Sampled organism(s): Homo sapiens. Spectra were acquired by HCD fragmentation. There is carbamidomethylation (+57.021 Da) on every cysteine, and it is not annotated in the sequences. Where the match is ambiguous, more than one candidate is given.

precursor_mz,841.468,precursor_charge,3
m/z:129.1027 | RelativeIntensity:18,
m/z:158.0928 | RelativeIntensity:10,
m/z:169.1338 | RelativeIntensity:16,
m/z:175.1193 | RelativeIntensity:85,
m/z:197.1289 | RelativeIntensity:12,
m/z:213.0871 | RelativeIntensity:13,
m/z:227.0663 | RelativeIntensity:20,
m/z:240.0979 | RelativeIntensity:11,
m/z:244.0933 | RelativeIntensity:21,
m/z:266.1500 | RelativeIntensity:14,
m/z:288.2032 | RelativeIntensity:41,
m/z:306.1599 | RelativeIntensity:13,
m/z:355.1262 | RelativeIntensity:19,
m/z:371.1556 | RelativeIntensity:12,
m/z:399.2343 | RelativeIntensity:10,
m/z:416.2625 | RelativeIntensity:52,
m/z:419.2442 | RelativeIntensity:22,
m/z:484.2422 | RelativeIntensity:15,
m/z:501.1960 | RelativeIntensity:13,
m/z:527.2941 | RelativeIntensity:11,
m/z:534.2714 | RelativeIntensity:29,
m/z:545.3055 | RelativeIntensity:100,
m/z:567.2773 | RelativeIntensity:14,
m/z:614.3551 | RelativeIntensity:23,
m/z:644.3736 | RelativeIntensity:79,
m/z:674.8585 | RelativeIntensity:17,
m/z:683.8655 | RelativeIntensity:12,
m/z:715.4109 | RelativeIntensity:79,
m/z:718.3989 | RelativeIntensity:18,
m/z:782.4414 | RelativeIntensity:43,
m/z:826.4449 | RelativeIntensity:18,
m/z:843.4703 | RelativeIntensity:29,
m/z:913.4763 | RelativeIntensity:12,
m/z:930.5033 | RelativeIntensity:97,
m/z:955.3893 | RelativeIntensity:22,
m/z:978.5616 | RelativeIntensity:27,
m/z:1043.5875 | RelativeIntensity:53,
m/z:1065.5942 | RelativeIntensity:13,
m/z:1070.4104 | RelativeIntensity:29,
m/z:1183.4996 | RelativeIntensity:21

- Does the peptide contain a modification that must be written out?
  The answer is no.

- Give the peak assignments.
  175.1193  y1 +R
288.2032  y2 +L
416.2625  y3 +Q
545.3055  y4 +E
644.3736  y5 +V
715.4109  y6 +A
843.4703  y7 +Q
930.5033  y8 +S
1043.5875  y9 +L
614.3551  b6
782.4414  b8 +PA
978.5616  b10 +PV
1065.5942  b11 +S
683.8655  b14^2 +AET
158.0928  y1-NH3
399.2343  y3-NH3
527.2941  y4-H2O
826.4449  y7-NH3
913.4763  y8-NH3
674.8585  b14-H2O^2
169.1338  int. PV-CO
197.1289  int. PV
266.1500  int. PAP
371.1556  int. GSEP
484.2422  int. PVSAE

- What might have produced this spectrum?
  #1 KVLGSEPAPVSAETLLSQAVEQLR [99%]

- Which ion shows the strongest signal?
  At m/z 545.3055 the ion is y4, which denotes the last 4 residues (EQLR), charge 1+.

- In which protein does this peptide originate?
  Pleckstrin homology domain-containing family O member 2 (PLEKHO2, Q8TD55), residues 429 to 452.

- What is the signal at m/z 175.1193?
  m/z 175.1193 is y1: the last residue (R), charge 1+.